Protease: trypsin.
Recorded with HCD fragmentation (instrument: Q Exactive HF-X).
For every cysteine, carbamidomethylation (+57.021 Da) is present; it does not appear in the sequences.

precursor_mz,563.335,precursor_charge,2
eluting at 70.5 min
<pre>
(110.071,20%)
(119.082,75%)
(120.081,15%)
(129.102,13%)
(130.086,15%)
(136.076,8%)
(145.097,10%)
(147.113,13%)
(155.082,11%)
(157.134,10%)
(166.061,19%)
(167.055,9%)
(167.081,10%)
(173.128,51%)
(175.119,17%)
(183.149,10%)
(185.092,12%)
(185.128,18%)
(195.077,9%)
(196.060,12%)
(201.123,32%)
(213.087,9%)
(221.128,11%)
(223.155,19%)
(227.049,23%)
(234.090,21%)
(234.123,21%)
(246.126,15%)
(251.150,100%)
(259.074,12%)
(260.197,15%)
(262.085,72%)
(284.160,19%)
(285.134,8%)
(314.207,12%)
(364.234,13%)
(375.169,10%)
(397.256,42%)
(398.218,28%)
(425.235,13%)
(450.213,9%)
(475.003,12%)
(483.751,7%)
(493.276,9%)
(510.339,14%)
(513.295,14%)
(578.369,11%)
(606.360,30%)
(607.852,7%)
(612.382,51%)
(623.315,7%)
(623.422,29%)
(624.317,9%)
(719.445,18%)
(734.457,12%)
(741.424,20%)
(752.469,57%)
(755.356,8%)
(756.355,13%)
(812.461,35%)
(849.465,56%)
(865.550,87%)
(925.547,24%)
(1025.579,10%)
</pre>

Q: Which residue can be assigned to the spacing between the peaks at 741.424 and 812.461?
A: The gap is 71.037, which matches alanine (A), residue mass 71.037.

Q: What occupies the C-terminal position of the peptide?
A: Arginine (R).

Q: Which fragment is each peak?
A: 173.128: a2; 175.119: y1; 201.123: b2; 314.207: b3; 398.218: y7-17(2+); 612.382: y5; 741.424: y6; 812.461: y7; 925.547: y8

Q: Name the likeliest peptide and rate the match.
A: SILAEPLQVR
Confidence: 0.99
Further peaks fit a co-eluting peptide: TCLELLHLK [z=2] - 147.113: y1; 260.197: y2; 262.085: b2; 375.169: b3; 397.256: y3; 510.339: y4; 623.422: y5; 752.469: y6; 865.550: y7; 1025.579: y8